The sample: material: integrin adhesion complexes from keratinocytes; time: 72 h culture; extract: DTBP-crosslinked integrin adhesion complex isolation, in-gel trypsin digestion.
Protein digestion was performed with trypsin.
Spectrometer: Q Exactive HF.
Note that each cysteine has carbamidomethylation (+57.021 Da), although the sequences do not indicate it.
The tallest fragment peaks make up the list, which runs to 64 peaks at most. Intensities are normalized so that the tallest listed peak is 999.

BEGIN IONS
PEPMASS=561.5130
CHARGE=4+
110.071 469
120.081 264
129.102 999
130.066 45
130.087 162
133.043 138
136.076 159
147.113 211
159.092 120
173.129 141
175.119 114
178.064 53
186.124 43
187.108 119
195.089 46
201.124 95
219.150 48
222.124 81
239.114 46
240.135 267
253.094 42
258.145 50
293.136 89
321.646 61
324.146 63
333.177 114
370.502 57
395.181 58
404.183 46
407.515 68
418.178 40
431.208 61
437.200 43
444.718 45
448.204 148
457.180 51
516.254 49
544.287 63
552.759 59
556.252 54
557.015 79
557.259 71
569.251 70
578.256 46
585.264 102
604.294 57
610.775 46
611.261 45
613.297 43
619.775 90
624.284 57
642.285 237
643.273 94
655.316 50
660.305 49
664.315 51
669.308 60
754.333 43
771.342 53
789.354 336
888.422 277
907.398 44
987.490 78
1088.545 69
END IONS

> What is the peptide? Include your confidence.
EKCNDGKWHTVVFGHDGEK, 99%

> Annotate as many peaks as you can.
129.102  y1-H2O+
110.071  Imm-H
789.354  y7+
888.422  y8+
240.135  b2-H2O+
120.081  Imm-F
642.285  y6+
147.113  y1+
130.087  y1-NH3+
448.204  y4+
173.129  internal TV-CO
133.043  Imm-C(cam)
159.092  Imm-W
333.177  y3+
585.264  y5+
201.124  internal TV
619.775  b10-H2O++
293.136  y5++
557.015  p-H2O++++
987.490  y9+
557.259  p-NH3++++
569.251  b9-H2O++
1088.545  y10+
324.146  internal WH
321.646  y6++
669.308  b11-H2O++
395.181  y7++
604.294  y11-H2O++
771.342  y7-H2O+
258.145  b2+
239.114  internal HT
578.256  b9++
195.089  internal GH
444.718  y8++
130.066  y2-NH3++
186.124  internal GK
613.297  y11++
253.094  internal HD
418.178  b3+

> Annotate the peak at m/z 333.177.
What appears at m/z 333.177 is y3+, namely the last 3 residues (GEK), charge 1+.

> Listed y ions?
y1, y3, y4, y5, y6, y7, y8, y9, y10 and y11.